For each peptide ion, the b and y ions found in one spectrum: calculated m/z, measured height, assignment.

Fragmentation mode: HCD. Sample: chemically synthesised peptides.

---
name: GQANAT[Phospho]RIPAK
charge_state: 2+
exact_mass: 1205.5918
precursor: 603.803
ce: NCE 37
mz: [147.113, 186.087, 218.150, 257.124, 315.203, 371.167, 428.287, 442.204, 511.263, 584.388, 779.320, 892.404, 950.482, 1021.519, 1060.494]
h: [51.0, 100.0, 25.0, 23.0, 94.0, 3.0, 7.0, 4.0, 3.0, 15.0, 17.0, 14.0, 4.0, 5.0, 3.0]
label: ["y1", "b2", "y2", "b3", "y3", "b4", "y4", "b5", "y9++", "y5", "b7", "b8", "y8", "y9", "b10"]

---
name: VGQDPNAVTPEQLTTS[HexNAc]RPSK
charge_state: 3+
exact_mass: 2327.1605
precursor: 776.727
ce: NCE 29
mz: [157.097, 285.156, 331.198, 400.183, 487.299, 497.235, 611.278, 682.315, 723.875, 774.399, 777.410, 781.384, 882.432, 916.473, 965.000, 979.484, 1022.513, 1115.053, 1236.585, 1349.670, 1446.743, 1547.791]
h: [14.0, 40.4, 19.3, 100.0, 5.3, 22.8, 12.3, 31.6, 3.5, 8.8, 61.4, 61.4, 36.8, 3.5, 73.7, 10.5, 17.5, 5.3, 5.3, 21.1, 10.5, 5.3]
label: ["b2", "b3", "y3", "b4", "y4", "b5", "b6", "b7", "y11++", "y12++", "y5", "b8", "b9", "y15++", "y16++", "b10", "y17++", "y19++", "b12", "b13", "y11", "y12"]

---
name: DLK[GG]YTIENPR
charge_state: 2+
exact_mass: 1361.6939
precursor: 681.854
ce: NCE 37
mz: [175.119, 229.118, 272.172, 386.215, 471.256, 489.251, 515.257, 567.799, 628.341, 634.320, 729.389, 892.452, 1134.590]
h: [4.0, 2.0, 15.0, 15.0, 25.0, 1.0, 15.0, 3.0, 19.0, 2.0, 69.0, 100.0, 12.0]
label: ["y1", "b2", "y2", "y3", "b3", "b7++", "y4", "y8++", "y5", "b4", "y6", "y7", "y8"]

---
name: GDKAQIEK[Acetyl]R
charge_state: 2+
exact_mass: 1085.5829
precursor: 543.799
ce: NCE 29
mz: [173.056, 175.119, 301.151, 345.224, 372.188, 457.775, 474.267, 500.246, 515.288, 587.351, 613.330, 715.410, 742.373, 786.447, 912.479, 914.542]
h: [2.0, 18.0, 9.0, 19.0, 38.0, 55.0, 38.0, 15.0, 7.0, 56.0, 9.0, 77.0, 4.0, 100.0, 2.0, 1.0]
label: ["b2", "y1", "b3", "y2", "b4", "y7++", "y3", "b5", "y8++", "y4", "b6", "y5", "b7", "y6", "b8", "y7"]

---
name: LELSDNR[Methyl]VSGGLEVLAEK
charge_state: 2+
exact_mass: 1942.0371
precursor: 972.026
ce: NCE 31
mz: [147.113, 243.134, 276.155, 347.193, 460.277, 559.345, 571.794, 628.336, 692.857, 693.391, 742.391, 798.933, 850.963, 1142.580, 1255.664, 1384.707, 1483.775, 1596.859, 1667.896]
h: [38.0, 44.0, 36.0, 73.0, 59.0, 29.0, 15.0, 18.0, 100.0, 90.0, 41.0, 16.0, 41.0, 21.0, 15.0, 73.0, 59.0, 46.0, 18.0]
label: ["y1", "b2", "y2", "y3", "y4", "y5", "b11++", "b12++", "b13++", "y13++", "b14++", "b15++", "y16++", "b11", "b12", "b13", "b14", "b15", "b16"]

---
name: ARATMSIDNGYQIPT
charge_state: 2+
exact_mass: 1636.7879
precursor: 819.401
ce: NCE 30
mz: [217.118, 330.202, 400.230, 509.243, 531.271, 590.774, 618.303, 654.804, 711.346, 731.387, 846.414, 960.457, 1017.478, 1180.542, 1308.600, 1421.684]
h: [100.0, 6.0, 1.0, 9.0, 4.0, 3.0, 3.0, 2.0, 4.0, 8.0, 12.0, 3.0, 15.0, 11.0, 21.0, 22.0]
label: ["y2", "y3", "b4", "b10++", "b5", "b11++", "b6", "b12++", "b13++", "b7", "b8", "b9", "b10", "b11", "b12", "b13"]

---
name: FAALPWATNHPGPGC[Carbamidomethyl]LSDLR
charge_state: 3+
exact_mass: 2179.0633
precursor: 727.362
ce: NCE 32
mz: [175.119, 219.113, 288.203, 290.150, 403.230, 459.229, 490.262, 536.266, 603.346, 604.796, 712.341, 747.860, 820.398, 840.899, 889.428, 917.451, 945.968, 974.472, 981.486, 1017.005, 1071.525, 1208.584, 1322.627, 1494.712]
h: [17.0, 67.0, 52.0, 91.0, 4.0, 4.0, 4.0, 15.0, 2.0, 2.0, 6.0, 26.0, 12.0, 18.0, 100.0, 10.0, 7.0, 8.0, 7.0, 5.0, 79.0, 9.0, 3.0, 3.0]
label: ["y1", "b2", "y2", "b3", "y3", "y8++", "y4", "y10++", "y5", "y11++", "y13++", "y14++", "y7", "y15++", "y16++", "y8", "y17++", "y9", "y18++", "y19++", "y10", "y11", "y12", "y14"]

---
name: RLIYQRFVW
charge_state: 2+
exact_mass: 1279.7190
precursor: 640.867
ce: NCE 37
mz: [205.097, 270.192, 304.166, 383.277, 415.753, 489.288, 538.822, 546.340, 674.398, 735.394, 898.457, 1011.541, 1124.625]
h: [55.4, 7.1, 12.5, 53.6, 100.0, 30.3, 19.6, 57.1, 48.2, 8.9, 50.0, 67.9, 53.6]
label: ["y1", "b2", "y2", "b3", "b6++", "b7++", "b8++", "b4", "b5", "y5", "y6", "y7", "y8"]

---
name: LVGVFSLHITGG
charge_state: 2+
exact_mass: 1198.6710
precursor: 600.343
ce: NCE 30
mz: [133.061, 213.160, 234.108, 270.181, 369.250, 416.222, 484.251, 543.801, 597.336, 684.367, 831.436, 853.493, 930.504, 966.577, 987.526, 1086.594]
h: [5.0, 81.0, 7.0, 56.0, 12.0, 6.0, 26.0, 4.0, 6.0, 15.0, 57.0, 7.0, 9.0, 3.0, 100.0, 9.0]
label: ["y2", "b2", "y3", "b3", "b4", "y8++", "y5", "y11++", "y6", "y7", "y8", "b8", "y9", "b9", "y10", "y11"]

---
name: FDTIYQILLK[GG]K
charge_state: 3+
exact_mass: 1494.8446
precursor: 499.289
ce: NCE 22
mz: [147.113, 251.671, 263.103, 308.213, 364.150, 364.755, 389.251, 428.784, 477.234, 502.335, 510.316, 566.858, 615.419, 617.382, 640.298, 674.895, 728.503, 768.356, 856.561, 881.440, 994.524, 1019.625]
h: [6.0, 4.0, 26.0, 22.0, 11.0, 10.0, 23.0, 5.0, 15.0, 88.0, 18.0, 6.0, 100.0, 37.0, 16.0, 17.0, 52.0, 46.0, 5.0, 31.0, 4.0, 6.0]
label: ["y1", "y3++", "b2", "y4++", "b3", "y5++", "y2", "y6++", "b4", "y3", "y7++", "y8++", "y4", "y9++", "b5", "y10++", "y5", "b6", "y6", "b7", "b8", "y7"]

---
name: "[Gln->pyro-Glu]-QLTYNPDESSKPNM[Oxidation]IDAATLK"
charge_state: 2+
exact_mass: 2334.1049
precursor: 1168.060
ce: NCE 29
mz: [147.113, 260.197, 326.171, 361.245, 432.282, 489.234, 503.319, 603.277, 609.332, 618.346, 652.848, 696.364, 700.330, 729.331, 731.430, 760.885, 802.849, 815.357, 818.398, 866.925, 878.465, 916.904, 923.946, 944.400, 992.508, 1005.478, 1031.432, 1038.465, 1056.002, 1089.561, 1217.656, 1246.559, 1304.688, 1391.720, 1520.762, 1604.690, 1635.789, 1717.774, 1732.842, 1832.801, 1846.885, 1903.838, 1974.875]
h: [20.0, 25.0, 29.0, 38.0, 18.0, 29.0, 55.0, 46.0, 2.0, 23.0, 2.0, 6.0, 3.0, 4.0, 8.0, 14.0, 2.0, 4.0, 2.0, 91.0, 4.0, 2.0, 27.0, 13.0, 3.0, 10.0, 6.0, 3.0, 8.0, 100.0, 14.0, 3.0, 13.0, 22.0, 7.0, 2.0, 3.0, 2.0, 27.0, 9.0, 2.0, 2.0, 2.0]
label: ["y1", "y2", "b3", "y3", "y4", "b4", "y5", "b5", "y11++", "y6", "y12++", "y13++", "b6", "b13++", "y7", "y14++", "b14++", "b7", "y15++", "y16++", "y8", "b16++", "y17++", "b8", "y9", "y18++", "b9", "b19++", "y19++", "y10", "y11", "b11", "y12", "y13", "y14", "b14", "y15", "b15", "y16", "b16", "y17", "b17", "b18"]